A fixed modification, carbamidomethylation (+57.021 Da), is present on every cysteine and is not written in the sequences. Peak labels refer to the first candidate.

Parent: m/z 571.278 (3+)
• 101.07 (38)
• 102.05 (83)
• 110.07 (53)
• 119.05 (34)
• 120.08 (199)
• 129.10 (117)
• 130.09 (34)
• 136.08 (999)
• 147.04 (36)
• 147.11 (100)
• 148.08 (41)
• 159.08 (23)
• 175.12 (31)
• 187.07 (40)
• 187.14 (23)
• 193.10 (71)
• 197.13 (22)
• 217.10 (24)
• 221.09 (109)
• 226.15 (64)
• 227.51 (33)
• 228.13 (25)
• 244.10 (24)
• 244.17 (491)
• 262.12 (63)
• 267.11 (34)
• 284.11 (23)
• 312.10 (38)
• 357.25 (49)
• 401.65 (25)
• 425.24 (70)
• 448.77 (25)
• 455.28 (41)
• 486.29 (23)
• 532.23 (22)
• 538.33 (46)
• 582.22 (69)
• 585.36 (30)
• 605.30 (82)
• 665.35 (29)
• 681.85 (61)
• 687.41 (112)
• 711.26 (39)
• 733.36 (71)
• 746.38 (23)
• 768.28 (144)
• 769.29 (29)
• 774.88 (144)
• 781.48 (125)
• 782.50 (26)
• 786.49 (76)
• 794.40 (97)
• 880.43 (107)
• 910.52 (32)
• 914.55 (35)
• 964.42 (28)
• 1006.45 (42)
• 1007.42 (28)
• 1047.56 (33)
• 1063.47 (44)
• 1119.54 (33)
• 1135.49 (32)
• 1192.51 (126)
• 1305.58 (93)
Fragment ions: 102.05 = Imm-E, 110.07 = Imm-H, 129.10 = y1-H2O+, 130.09 = y1-NH3+, 136.08 = Imm-Y, 147.11 = y1+, 159.08 = internal-GE-CO, 187.07 = internal-GE, 193.10 = a2+, 197.13 = internal-PV, 221.09 = b2+, 226.15 = y2-H2O+, 244.17 = y2+, 267.11 = internal-EH, 357.25 = y3+, 401.65 = b7++, 425.24 = internal-EPVV, 486.29 = y4+, 538.33 = internal-PVVEI, 585.36 = y5+, 681.85 = y12++, 746.38 = y13++, 774.88 = y14++, 781.48 = y7+, 910.52 = y8+
Ranking:
- YGEGEEHEPVVEIPK, 99%
Formula: C76H114N18O27
Monoisotopic mass: 1710.8101 Da
Share of listed intensity explained: 58%
Peptide ends: one end was not made by the enzyme
Order not shown by the fragments: G4-H7, P9-V10

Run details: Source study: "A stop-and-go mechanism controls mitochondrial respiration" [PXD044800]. Sample from Saccharomyces cerevisiae. Sample conditions: material: mitochondria. Proteins were proteolysed with trypsin. The instrument was Orbitrap Exploris 480.